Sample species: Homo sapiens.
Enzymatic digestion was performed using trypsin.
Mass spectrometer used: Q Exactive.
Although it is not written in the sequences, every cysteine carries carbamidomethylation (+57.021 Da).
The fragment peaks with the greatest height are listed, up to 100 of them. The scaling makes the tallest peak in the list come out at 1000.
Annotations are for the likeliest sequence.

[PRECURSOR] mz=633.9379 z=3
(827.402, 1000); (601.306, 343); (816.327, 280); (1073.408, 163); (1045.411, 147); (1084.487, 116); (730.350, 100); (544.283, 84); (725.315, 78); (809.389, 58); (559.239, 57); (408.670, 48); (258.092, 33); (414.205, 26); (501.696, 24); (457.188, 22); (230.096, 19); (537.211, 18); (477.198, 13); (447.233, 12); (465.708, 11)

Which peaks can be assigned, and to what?
internal PC-CO: 230.10
internal PC: 258.09
b7^2+: 408.67
y8^2+: 414.21
y4: 447.23
b8^2+: 457.19
b9^2+: 537.21
y5: 544.28
b5: 559.24
y6: 601.31
y7: 730.35
y8-H2O: 809.39
b7: 816.33
y8: 827.40
a9: 1045.41
b9: 1073.41
y10: 1084.49

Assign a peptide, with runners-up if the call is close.
- GGQCRPCPCPEGPGSQR 99%